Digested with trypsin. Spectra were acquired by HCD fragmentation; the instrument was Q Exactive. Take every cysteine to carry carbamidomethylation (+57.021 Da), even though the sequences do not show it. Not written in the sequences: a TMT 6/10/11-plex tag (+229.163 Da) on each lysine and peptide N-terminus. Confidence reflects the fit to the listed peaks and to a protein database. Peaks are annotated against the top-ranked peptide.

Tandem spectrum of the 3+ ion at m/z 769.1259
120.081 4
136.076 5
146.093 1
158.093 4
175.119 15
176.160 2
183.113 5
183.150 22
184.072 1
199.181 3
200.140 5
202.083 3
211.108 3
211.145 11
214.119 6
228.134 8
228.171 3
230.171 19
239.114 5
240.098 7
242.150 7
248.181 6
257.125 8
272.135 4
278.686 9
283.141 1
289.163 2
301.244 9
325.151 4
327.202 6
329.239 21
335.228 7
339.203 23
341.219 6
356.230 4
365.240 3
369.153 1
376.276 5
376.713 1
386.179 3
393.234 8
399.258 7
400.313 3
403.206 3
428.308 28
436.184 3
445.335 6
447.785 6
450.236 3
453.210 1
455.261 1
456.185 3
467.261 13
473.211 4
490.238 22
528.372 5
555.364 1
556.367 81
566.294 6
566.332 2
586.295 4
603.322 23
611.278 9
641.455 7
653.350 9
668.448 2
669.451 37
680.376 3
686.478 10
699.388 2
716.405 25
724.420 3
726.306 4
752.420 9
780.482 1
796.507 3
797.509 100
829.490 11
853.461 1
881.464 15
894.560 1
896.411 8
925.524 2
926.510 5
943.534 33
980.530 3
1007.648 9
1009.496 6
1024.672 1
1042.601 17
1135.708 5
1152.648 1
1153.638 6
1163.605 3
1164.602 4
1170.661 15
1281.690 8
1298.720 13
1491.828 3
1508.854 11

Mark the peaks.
{"158.093": "y1-NH3", "175.119": "y1", "183.150": "internal PL-CO", "184.072": "internal SN-H2O", "200.140": "internal VQ-CO", "202.083": "internal SN", "211.145": "internal PL", "214.119": "internal VN", "228.134": "internal VQ", "230.171": "whole tag", "242.150": "internal QL", "257.125": "internal QQ", "272.135": "y2-NH3", "289.163": "y2", "301.244": "a1", "327.202": "internal VNL", "329.239": "b1", "339.203": "internal LQP", "341.219": "internal VQL", "386.179": "y3-NH3", "400.313": "a2", "403.206": "y3", "428.308": "b2", "455.261": "internal QVNL", "467.261": "internal QLQP", "473.211": "y4-NH3", "490.238": "y4", "528.372": "a3", "556.367": "b3", "566.332": "internal PLQQV", "586.295": "y5-NH3", "603.322": "y5", "641.455": "a4", "669.451": "b4", "680.376": "internal PLQQVN", "716.405": "y6", "780.482": "b5-NH3", "797.509": "b5", "829.490": "y7", "894.560": "b6", "925.524": "y8-H2O", "926.510": "y8-NH3", "943.534": "y8", "1007.648": "b7", "1042.601": "y9", "1135.708": "b8", "1152.648": "y10-H2O", "1153.638": "y10-NH3", "1170.661": "y10", "1281.690": "y11-NH3", "1298.720": "y11", "1491.828": "y13-NH3", "1508.854": "y13"}

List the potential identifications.
VVQLQPLQQVNLILSNNR, 99%

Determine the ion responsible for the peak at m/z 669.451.
The identity of the m/z 669.451 peak is b4: the first 4 residues (VVQL), charge 1+.

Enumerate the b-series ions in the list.
b1, b2, b3, b4, b5, b6, b7 and b8.